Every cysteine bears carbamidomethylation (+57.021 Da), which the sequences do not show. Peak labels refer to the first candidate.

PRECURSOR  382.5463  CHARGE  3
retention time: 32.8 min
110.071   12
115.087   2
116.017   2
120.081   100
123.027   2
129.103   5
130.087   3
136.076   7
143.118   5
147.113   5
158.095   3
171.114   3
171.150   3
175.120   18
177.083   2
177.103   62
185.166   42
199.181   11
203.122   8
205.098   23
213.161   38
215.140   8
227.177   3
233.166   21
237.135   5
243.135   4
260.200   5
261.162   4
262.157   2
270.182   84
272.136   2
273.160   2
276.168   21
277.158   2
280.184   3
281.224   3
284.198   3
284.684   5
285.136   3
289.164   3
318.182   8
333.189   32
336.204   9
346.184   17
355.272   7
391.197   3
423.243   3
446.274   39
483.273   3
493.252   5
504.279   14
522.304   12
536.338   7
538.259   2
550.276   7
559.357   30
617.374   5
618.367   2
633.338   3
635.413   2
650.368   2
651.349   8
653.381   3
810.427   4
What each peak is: 120.081 (F immonium), 175.120 (y1), 346.184 (y3), 110.071 (H immonium), 336.204 (b3), 318.182 (int. FLG), 550.276 (y5), 493.252 (y4), 810.427 (y7), 158.095 (y1-NH3), 653.381 (b6), 483.273 (b4), 289.164 (y2), 171.150 (a2), 272.136 (y2-NH3)
Proposed sequence: VVHFLGFGNR (prob. 99%)
Formula: C54H80N16O12 | Calculated mass: 1144.6142 Da | Share of listed intensity explained: 25% | Backbone bonds with an ion: 7 of 9 | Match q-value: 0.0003 | Measured neutral mass: 1144.617 Da

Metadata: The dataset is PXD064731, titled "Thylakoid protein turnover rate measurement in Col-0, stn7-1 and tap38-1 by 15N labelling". Biological source: Arabidopsis thaliana. Sample details: strain: Col-0; genotype: wild type; treatment: 15N metabolic labelling. The proteins had been digested by trypsin. Instrument: Orbitrap Exploris 240; fragmentation: HCD.